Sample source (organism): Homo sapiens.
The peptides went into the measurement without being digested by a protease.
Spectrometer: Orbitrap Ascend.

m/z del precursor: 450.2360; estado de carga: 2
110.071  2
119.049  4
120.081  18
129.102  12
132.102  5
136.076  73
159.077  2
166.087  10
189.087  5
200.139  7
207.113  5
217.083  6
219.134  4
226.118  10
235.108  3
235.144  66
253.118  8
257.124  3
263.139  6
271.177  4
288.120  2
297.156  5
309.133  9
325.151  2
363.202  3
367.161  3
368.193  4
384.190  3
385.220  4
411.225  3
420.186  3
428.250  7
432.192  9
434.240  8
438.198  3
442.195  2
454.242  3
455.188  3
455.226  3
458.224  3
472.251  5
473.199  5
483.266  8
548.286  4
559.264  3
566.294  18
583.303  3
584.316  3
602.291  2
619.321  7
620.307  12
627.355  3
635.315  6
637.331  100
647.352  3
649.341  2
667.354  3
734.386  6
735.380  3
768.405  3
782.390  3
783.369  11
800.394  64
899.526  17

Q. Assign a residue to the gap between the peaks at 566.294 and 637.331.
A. The difference is 71.037, which corresponds to alanine (A), residue mass 71.037.

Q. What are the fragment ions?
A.
637.331 → y6
136.076 → Imm-Y
235.144 → a2
800.394 → y7
120.081 → Imm-F
566.294 → y5
620.307 → y6-NH3
783.369 → y7-NH3
166.087 → y1
253.118 → y2
434.240 → internal YAKA
200.139 → internal AK
619.321 → y6-H2O
263.139 → b2
734.386 → b7
548.286 → y5-H2O
385.220 → internal AKAN
271.177 → internal AKA
647.352 → b6
420.186 → y4-H2O
363.202 → internal YAK
782.390 → y7-H2O
235.108 → y2-H2O
367.161 → y3
438.198 → y4

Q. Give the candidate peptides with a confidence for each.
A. VYAKANSF
ID confidence: 99%

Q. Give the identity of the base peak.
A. The identity of the m/z 637.331 peak is y6: the last 6 residues (AKANSF), charge 1+.